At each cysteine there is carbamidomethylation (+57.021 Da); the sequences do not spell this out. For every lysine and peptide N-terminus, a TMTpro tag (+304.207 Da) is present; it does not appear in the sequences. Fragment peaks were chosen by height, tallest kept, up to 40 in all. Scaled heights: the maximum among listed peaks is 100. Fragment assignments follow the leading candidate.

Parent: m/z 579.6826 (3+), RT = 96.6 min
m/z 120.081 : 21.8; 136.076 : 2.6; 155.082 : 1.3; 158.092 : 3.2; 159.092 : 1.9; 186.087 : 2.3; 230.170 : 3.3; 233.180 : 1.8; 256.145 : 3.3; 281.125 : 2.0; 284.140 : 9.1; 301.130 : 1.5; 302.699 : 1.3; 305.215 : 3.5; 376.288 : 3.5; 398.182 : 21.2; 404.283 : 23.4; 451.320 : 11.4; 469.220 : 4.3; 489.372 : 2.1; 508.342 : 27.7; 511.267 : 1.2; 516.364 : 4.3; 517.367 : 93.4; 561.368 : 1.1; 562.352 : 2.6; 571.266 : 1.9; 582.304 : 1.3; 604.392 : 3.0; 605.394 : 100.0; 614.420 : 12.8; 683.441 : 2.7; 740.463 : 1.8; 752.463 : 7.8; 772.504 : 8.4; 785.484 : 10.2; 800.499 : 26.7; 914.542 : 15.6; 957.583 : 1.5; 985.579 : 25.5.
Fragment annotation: 451.32 is y1 +K, 508.34 is y2 +G, 605.39 is y3 +P, 752.46 is y4 +F, 404.28 is b1 +V, 517.37 is b2 +L, 614.42 is b3 +P, 800.50 is b4 +W, 914.54 is b5 +N, 985.58 is b6 +A, 376.29 is a1, 489.37 is a2, 772.50 is a4, 957.58 is a6, 155.08 is internal PG, 158.09 is internal NA-CO, 186.09 is internal NA, 256.15 is internal PW-CO, 284.14 is internal PW, 301.13 is internal WN, 398.18 is internal PWN, 469.22 is internal PWNA, 511.27 is internal LPWN, 120.08 is immonium F, 159.09 is immonium W, 305.22 is tag ion
Assignment: VLPWNAFPGK
Assignment confidence: 99%
Alternatives: nothing close
Modifications: only the fixed ones | Formula: C72[13C]14H131N15[15N]4O18 | Calculated monoisotopic mass: 1736.0271 Da | Precursor error: -0.6 ppm | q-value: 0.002 | Neutral mass: 1736.026 Da | Peptide ends: one end was not made by the enzyme | Order not fixed by the main ion series: none

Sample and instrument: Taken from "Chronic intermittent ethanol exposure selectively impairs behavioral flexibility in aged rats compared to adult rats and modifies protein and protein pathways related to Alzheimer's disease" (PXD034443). In terms of species, the sample is from Rattus norvegicus. Sample conditions: material: hippocampus; time: young adult (8 weeks old at start); tmt mix: ethanol gavage and water gavage rats; fraction: 2. Cleavage enzyme: trypsin. Run on Q Exactive HF.